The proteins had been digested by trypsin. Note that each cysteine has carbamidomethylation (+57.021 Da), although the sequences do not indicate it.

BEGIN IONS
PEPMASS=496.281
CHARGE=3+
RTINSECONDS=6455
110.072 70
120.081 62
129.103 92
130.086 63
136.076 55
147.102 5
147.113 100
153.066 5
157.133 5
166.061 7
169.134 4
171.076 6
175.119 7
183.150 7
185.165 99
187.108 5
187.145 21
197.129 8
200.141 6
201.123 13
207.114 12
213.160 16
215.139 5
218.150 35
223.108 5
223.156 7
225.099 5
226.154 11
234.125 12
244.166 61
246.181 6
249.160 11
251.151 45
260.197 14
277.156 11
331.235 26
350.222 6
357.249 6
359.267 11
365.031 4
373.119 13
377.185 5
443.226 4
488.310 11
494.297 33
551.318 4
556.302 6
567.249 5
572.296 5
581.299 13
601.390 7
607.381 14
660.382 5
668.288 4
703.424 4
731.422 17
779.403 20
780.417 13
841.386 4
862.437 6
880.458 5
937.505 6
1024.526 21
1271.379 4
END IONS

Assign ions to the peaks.
147.113 y1, 218.150 y2, 331.235 y3, 494.297 y4, 607.381 y5, 937.505 y8, 1024.526 y9, 581.299 y10^2+, 213.160 b2, 779.403 b7, 880.458 b8, 129.103 y1-18, 130.086 y1-17, 200.141 y2-18, 201.123 y2-17, 572.296 y10-18^2+, 862.437 b8-18, 185.165 a2, 187.145 int(TL-28), 197.129 int(TL-18), 215.139 int(TL), 223.156 int(IH-28), 225.099 int(HS), 249.160 int(LY-28), 251.151 int(IH), 277.156 int(LY), 350.222 int(VIH), 110.072 Imm-H, 136.076 Imm-Y

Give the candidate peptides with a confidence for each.
- LVIHSNDTLYLAK - confident

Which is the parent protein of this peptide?
Ppx/GppA family phosphatase (HK440_02280, A0AAE7DVC3, Helicobacter pylori), residues 455 to 467; the same sequence is also encoded elsewhere (other genes: 11).

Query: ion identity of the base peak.
At m/z 147.113: y1, corresponding to the last residue (K), charge 1+.

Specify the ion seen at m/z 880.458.
m/z 880.458, ion b8, the first 8 residues (LVIHSNDT), charge 1+.